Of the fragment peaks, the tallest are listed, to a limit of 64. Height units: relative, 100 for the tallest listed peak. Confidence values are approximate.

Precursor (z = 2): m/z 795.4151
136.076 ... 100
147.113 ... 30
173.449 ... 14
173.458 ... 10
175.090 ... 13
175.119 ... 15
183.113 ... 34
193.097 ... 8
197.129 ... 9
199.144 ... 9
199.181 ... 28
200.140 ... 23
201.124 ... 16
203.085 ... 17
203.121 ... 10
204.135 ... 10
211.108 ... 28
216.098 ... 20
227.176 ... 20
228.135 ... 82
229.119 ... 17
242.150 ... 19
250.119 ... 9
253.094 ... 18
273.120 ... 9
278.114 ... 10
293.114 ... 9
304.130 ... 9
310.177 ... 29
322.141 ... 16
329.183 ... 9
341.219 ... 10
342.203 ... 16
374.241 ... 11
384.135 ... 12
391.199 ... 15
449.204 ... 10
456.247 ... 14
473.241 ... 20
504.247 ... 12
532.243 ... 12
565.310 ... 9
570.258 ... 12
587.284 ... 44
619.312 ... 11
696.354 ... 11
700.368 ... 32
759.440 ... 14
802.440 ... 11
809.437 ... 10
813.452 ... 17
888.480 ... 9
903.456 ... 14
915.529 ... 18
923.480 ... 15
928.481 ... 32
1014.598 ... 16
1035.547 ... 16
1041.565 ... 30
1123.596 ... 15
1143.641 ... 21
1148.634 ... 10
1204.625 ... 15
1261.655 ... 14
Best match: LNTGYLDIINYYK (0.99)
Modified residues: none
Theoretical neutral mass: 1588.8137 Da
Error: +1.2 ppm
Bonds covered: 11 of 12
Order not shown by the fragments: L1-N2
What each peak is: 136.076 Y immonium | 228.135 b2 | 587.284 y4 | 928.481 y7 | 700.368 y5 | 1041.565 y8 | 147.113 y1 | 310.177 y2 | 199.181 internal II-28 | 211.108 b2-17 | 200.140 a2 | 227.176 internal II | 216.098 internal NT | 473.241 y3 | 229.119 internal LD | 813.452 y6 | 201.124 internal LD-28 | 322.141 internal TGY | 342.203 internal LDI | 391.199 internal INY | 1204.625 y9 | 456.247 internal DIIN | 1261.655 y10 | 532.243 b5-17 | 570.258 y4-17 | 341.219 internal IIN | 449.204 internal GYLD | 278.114 internal NY | 273.120 internal NTG | 304.130 internal TGY-18 | 329.183 b3 | 250.119 internal NY-28

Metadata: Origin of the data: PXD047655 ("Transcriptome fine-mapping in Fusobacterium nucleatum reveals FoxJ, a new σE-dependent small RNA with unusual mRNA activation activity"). Sample origin: Fusobacterium nucleatum subsp. nucleatum ATCC 23726. Recorded for this sample: strain: ATCC 23726; material: cells; genome: NZ_CP028109.1. Enzyme used for proteolysis: trypsin. Fragment spectra were generated by HCD and measured on Orbitrap Fusion.